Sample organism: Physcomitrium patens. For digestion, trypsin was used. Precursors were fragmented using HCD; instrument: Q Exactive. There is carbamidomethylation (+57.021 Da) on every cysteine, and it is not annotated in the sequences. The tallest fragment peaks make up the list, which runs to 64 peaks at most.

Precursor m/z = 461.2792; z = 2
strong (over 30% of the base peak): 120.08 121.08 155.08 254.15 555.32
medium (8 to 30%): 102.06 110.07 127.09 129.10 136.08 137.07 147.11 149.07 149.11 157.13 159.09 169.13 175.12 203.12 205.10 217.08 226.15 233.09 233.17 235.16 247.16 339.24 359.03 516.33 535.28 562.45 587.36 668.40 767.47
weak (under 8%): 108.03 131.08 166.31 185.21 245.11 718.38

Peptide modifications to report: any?
Nope.

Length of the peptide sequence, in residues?
Residue count: 9.

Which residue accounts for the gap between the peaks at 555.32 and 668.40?
The residue matching the gap of 113.08 is leucine or isoleucine (L/I), residue mass 113.08.

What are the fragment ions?
175.12 y1 +R | 555.32 y5 | 668.40 y6 +I | 767.47 y7 +V | 155.08 b2 +GP | 254.15 b3 +V | 137.07 b2-H2O | 127.09 a2 | 226.15 a3

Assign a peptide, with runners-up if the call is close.
GPVIPSPVR, 0.95

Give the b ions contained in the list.
b2 and b3.